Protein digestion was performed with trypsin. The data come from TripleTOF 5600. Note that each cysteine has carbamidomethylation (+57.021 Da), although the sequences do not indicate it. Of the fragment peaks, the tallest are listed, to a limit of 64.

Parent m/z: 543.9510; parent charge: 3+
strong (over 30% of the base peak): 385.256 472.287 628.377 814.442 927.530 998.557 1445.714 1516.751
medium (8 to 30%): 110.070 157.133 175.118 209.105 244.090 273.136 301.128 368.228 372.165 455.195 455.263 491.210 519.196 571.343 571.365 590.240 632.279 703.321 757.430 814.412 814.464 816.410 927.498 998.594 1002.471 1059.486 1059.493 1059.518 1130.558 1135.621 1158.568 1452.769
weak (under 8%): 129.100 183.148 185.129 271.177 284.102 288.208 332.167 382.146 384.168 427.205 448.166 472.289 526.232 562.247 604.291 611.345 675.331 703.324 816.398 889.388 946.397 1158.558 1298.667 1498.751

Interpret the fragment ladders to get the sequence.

For precursor m/z 543.9510 and charge 3+: neutral mass 1628.831 Da.

y series from the C-terminal end, starting value H2O + H+ (19.018):
y1 175.118: +156.100 = R
y2 288.208: +113.090 = L/I
y3 385.256: +97.048 = P
y4 472.287: +87.031 = S
y5 571.365: +99.078 = V
y6 628.377: +57.012 = G
y7 757.430: +129.053 = E
y8 814.442: +57.012 = G
y9 927.530: +113.088 = L/I
y10 998.557: +71.027 = A
y11 1135.621: +137.064 = H
y12 1298.667: +163.046 = Y
y13 1445.714: +147.047 = M(+15.99)
y14 1516.751: +71.037 = A
Step from the last y ion to MH+: 113.09 = L/I

The b ladder begins at 1.007 (a proton) and is read from the N-terminus:
b2 185.129: +184.122 = a gap that may be A + L/I (this step gives no order)
b3 332.167: +147.038 = M(+15.99)
b5 632.279: +300.112 = a gap that may be H + Y, or N + W (this step gives no order)
b6 703.324: +71.045 = A
b7 816.410: +113.086 = L/I
b 1002.471: +186.061 = a gap that may be W, or A + D, or E + G (this step gives no order)
b 1059.493: +57.022 = G
b 1158.558: +99.065 = V

The assignment is IAM[Oxidation]YHALGEGVSPIR, and calculation gives its mass as 1628.834 Da. The ladders do not distinguish L from I.

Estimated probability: 99%
Labelled peaks:
y4: 472.29
y6: 628.38
y14: 1516.75
y8: 814.44
y3: 385.26
y10: 998.56
y13: 1445.71
y9: 927.53
immonium H: 110.07
y3-NH3: 368.23
b9: 1002.47
b5: 632.28
internal YH: 301.13
y11: 1135.62
internal YH-CO: 273.14
b7: 816.41
y1: 175.12
internal YHA: 372.17
b10: 1059.49
y7: 757.43
y4-NH3: 455.26
y5: 571.37
a2: 157.13
internal HA: 209.11
internal M[Oxidation]YH: 448.17
b2: 185.13
a6: 675.33
y6-NH3: 611.35
a5: 604.29
b6: 703.32
y2-NH3: 271.18
y12: 1298.67
y2: 288.21
b11: 1158.56
internal AM[Oxidation]Y: 382.15
b3: 332.17
y14-H2O: 1498.75